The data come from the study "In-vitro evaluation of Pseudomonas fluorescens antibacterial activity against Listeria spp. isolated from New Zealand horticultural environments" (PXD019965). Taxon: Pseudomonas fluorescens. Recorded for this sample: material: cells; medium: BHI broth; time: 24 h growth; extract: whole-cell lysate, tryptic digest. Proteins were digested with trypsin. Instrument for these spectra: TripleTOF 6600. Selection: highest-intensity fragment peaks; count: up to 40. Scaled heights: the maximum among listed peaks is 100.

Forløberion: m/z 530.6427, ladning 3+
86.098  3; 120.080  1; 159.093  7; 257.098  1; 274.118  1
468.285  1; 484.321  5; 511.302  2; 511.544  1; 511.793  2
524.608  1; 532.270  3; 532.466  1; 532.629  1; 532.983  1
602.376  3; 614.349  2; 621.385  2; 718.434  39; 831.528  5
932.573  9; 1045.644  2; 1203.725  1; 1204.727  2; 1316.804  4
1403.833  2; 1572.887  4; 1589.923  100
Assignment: WSLSALTLPHPLVR
Confidence: 99%
Modified residues: none
Chemical formula: C75H120N20O18
Monoisotopic mass: 1588.9089 Da
Precursor error: -1.7 ppm
From protein: Ribosomal RNA large subunit methyltransferase H (rlmH, C3K2M6)
Taxon: Pseudomonas fluorescens
Neutral mass: 1588.906 Da
Marked peaks: Imm-L/I at 86.098, Imm-W at 159.093, b2 at 274.118, y4 at 484.321, y11++ at 602.376, y5 at 621.385, y6 at 718.434, y7 at 831.528, y8 at 932.573, y9 at 1045.644, y11 at 1203.725, y12 at 1316.804, y13 at 1403.833, parent at 1589.923